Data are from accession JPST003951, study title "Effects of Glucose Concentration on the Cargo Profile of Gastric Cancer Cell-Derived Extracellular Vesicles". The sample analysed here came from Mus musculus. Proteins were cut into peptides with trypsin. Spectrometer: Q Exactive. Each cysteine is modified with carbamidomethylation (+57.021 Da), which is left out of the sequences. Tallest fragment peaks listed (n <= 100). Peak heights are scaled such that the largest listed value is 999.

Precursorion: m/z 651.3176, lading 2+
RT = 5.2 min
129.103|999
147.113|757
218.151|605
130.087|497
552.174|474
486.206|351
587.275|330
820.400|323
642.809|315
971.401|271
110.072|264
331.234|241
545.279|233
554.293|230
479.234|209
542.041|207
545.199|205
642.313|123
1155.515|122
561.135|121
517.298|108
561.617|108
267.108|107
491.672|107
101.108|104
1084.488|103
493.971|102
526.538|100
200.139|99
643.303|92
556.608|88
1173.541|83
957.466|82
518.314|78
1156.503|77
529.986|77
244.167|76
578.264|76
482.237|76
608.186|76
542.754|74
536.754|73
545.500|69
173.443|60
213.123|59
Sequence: KSEHSSEGELAK, high, 90%
Monoisotopic mass: 1300.6259 Da; Precursor mass error: -4.0 ppm; Explained intensity: 71%; Cleavages seen: 7 of 11; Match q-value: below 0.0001; Source protein: Basigin (Bsg, P18572); Protein's organism: Mus musculus; Stretches of unproven order: S2-E3, S5-E7, G8-E9
Peak identities: {"a1": 101.108, "imm(H)": 110.072, "y1-18": 129.103, "y1-17": 130.087, "y1": 147.113, "y2-18": 200.139, "y2": 218.151, "internal EH": 267.108, "y3": 331.234, "y9(2+)": 479.234, "b4": 482.237, "b9(2+)": 486.206, "y5": 517.298, "b10(2+)": 542.754, "b11(2+)": 578.264, "y11(2+)": 587.275, "p-18(2+)": 642.313, "p-17(2+)": 642.809, "y8": 820.400, "y9": 957.466, "b9": 971.401, "b10": 1084.488, "b11": 1155.515, "y11-17": 1156.503, "y11": 1173.541}